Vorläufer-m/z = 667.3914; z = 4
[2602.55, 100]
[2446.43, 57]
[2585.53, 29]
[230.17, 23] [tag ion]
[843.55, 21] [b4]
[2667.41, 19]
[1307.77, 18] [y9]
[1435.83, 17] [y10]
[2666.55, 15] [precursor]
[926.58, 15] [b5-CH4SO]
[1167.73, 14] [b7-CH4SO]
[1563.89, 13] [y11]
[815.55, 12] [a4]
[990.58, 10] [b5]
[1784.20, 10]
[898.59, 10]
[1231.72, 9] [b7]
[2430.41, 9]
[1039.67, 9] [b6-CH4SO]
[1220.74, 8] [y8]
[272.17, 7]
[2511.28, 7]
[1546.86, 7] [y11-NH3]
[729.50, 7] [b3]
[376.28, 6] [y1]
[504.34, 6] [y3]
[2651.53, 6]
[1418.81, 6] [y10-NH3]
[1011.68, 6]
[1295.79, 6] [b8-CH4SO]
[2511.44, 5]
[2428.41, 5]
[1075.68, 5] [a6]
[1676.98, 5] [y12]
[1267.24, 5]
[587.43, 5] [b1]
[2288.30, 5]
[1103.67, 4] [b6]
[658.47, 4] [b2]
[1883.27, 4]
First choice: [+229.1629]-K[+229.1629]AANM[+15.9949]LQQSGSK[+229.1629]NTGAK[+229.1629]
Confidence: near certain
Formula: C102[13C]16H204N28[15N]4O34S; Theoretical neutral mass: 2665.5357 Da; Taxon: Homo sapiens; Order not shown by the fragments: G10-T14, G15-A16

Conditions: Origin (species): Homo sapiens. Recorded for this sample: strain: iPSC line with NKX2-1 GFP and SFTPC tdTomato reporters; material: iPSC-derived alveolar epithelial type 2 cells; genotype: doxycycline-inducible KRAS G12D in AAVS1; extract: whole proteome; tmt mix: doxycycline vs vehicle. The proteins were cleaved with trypsin. What were the spectra measured on? Q Exactive HF-X. Where isotope peaks gave a fragment's charge, it was converted to its singly charged m/z.